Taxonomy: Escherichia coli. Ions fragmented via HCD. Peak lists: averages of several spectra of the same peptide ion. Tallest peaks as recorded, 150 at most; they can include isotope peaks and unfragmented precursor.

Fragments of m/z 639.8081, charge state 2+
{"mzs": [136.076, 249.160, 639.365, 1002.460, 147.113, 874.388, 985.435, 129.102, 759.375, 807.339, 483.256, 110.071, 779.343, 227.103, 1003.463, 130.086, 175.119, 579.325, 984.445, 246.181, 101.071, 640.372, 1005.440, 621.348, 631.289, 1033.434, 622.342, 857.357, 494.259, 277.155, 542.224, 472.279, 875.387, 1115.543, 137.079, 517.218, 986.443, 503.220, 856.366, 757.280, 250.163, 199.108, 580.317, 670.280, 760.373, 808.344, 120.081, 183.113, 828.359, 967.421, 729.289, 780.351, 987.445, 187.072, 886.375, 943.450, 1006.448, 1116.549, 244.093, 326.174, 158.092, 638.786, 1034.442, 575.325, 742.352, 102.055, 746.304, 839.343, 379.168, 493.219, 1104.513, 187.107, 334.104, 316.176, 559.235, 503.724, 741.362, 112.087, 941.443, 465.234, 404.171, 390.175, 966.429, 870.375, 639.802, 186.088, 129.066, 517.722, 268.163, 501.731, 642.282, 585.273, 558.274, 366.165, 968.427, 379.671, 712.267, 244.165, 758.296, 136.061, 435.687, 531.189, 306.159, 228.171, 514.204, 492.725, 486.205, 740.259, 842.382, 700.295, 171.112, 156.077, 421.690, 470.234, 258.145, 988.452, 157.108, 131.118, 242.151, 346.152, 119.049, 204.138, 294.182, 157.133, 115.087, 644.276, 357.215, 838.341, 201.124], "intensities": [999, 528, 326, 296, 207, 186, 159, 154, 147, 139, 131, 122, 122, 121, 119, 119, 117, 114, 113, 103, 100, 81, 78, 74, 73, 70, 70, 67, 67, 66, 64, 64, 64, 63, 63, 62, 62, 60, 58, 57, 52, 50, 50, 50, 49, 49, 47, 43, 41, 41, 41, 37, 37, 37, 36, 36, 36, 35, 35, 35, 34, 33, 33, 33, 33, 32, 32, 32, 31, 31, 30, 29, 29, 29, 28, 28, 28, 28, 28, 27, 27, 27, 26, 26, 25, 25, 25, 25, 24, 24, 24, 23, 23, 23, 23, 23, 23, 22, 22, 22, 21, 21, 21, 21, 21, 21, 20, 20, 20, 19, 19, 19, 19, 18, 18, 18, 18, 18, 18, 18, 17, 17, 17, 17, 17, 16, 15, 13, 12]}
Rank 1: YIQDQHPEVK + a sodium ion in place of a proton (+21.982 Da) (site open)
Confidence in the match: almost certain
Protein: ABC transporter arginine-binding protein 1 (artJ, P30860)
Organism: Escherichia coli
Matched peaks: imm Q = 101.07 | imm E = 102.06 | imm H = 110.07 | y1-H2O = 129.10 | y1-NH3 = 130.09 | imm Y = 136.08 | imm Y 13C = 137.08 | y1 = 147.11 | internal-PE-CO = 199.11 | internal-PE = 227.10 | y2-H2O = 228.17 | internal-IQ = 242.15 | y2 = 246.18 | a2 = 249.16 | a2 13C = 250.16 | b2 = 277.16 | internal-PEV = 326.17 | y3-H2O = 357.22 | b6²⁺ = 404.17 | y4 = 472.28 | y8-H2O²⁺ = 492.73 | y8-NH3²⁺ = 493.22 | y8²⁺ = 501.73 | b8²⁺ = 517.22 | b8²⁺ 13C = 517.72 | internal-QD(+21.98)QH = 531.19 | b4 = 542.22 | y9²⁺ = 558.27 | p-NH3²⁺ = 631.29 | p²⁺ = 639.80 | a5 = 642.28 | b5 = 670.28 | a6 = 779.34 | a6 13C = 780.35 | b6 = 807.34 | b6 13C = 808.34 | y7 = 874.39 | y7 13C = 875.39 | b7-H2O = 886.38 | y8-H2O = 984.45 | y8-NH3 = 985.44 | y8-NH3 13C = 986.44 | y8-NH3 13C2 = 987.45 | y8-NH3 13C3 = 988.45 | y8 = 1002.46 | y8 13C = 1003.46 | a8 = 1005.44 | a8 13C = 1006.45 | b8 = 1033.43 | b8 13C = 1034.44 | y9 = 1115.54 | y9 13C = 1116.55